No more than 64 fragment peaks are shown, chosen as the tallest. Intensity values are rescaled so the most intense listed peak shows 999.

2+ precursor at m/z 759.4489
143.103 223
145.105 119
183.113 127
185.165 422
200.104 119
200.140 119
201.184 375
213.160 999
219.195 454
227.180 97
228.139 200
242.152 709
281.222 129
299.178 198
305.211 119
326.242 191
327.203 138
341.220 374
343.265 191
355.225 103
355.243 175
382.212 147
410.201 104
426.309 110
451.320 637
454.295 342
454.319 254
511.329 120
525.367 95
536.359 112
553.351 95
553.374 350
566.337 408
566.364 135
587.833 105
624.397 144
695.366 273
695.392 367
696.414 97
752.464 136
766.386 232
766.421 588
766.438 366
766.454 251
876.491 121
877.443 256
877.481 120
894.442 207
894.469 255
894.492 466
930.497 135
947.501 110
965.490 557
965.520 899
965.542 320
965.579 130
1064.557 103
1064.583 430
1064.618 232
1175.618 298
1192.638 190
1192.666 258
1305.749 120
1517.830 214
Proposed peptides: {"VLIQVAQAEDK[+304.2054]": "99%"}
Molecular formula: C60[13C]7H116N17[15N]O21; Theoretical neutral mass: 1516.8768 Da; Precursor error: +4.3 ppm; Matched intensity: 50%; Bond coverage: 9 of 10; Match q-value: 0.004; Stretches of unproven order: V1-L2
Matched peaks:
ion	m/z
y1	451.320
y2	566.337
y3	695.392
y4	766.421
y5	894.492
y6	965.520
y7	1064.583
y8	1192.638
y9	1305.749
b2	213.160
b3	326.242
b4	454.295
b5	553.374
b6	624.397
b7	752.464
y5-NH3	877.443
y6-H2O	947.501
y8-NH3	1175.618
y8-H2O++	587.833
a2	185.165
a4	426.309
int(AQ)	200.104
int(IQV)	341.220
tag ion	305.211

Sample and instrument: The material is from Arachis hypogaea. The sample: run type: fraction series; material: shell; extract: high-pH reversed-phase peptide fraction; itraq channels: mixed treatment conditions. The proteins underwent trypsin digestion. Note that the instrument was TripleTOF 5600.